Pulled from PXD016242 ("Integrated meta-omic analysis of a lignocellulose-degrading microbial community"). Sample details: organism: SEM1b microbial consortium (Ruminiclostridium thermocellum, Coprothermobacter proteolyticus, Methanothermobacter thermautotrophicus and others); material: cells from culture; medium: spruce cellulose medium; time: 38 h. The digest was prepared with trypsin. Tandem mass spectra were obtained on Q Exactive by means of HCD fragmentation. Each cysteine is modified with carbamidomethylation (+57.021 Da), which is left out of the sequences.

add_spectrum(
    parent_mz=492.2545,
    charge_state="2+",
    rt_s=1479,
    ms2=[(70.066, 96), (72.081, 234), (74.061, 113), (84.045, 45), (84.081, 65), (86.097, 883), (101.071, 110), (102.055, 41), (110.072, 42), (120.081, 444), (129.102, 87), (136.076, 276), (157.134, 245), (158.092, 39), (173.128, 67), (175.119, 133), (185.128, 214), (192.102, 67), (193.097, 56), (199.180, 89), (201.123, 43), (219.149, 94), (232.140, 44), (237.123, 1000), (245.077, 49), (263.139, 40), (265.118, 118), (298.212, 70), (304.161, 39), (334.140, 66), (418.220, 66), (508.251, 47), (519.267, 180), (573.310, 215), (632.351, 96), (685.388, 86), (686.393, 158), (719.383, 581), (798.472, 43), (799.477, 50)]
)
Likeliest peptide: TYSITGWR (0.99)
Calculated mass: 982.4872 Da | Precursor mass error: +7.3 ppm | Share of listed intensity explained: 57% | Protein: Aminotransferase (Cthe_2793, A3DJ63) | Taxon: Acetivibrio thermocellus | Measured neutral mass: 982.494 Da | Stretches of unproven order: T1-Y2, G6-W7
Assigned peaks: 175.119 y1 | 418.220 y3 | 519.267 y4 | 632.351 y5 | 719.383 y6 | 265.118 b2 | 158.092 y1-NH3 | 334.140 b3-H2O | 74.061 a1 | 237.123 a2 | 173.128 int(SI-CO) | 201.123 int(SI) | 86.097 Imm-L/I | 136.076 Imm-Y
Probably co-isolated: ALIIGAGGVGR (2+, m/z 492.30): 185.128 b2 | 232.140 y2 | 298.212 b3 | 573.310 y7 | 686.393 y8 | 799.477 y9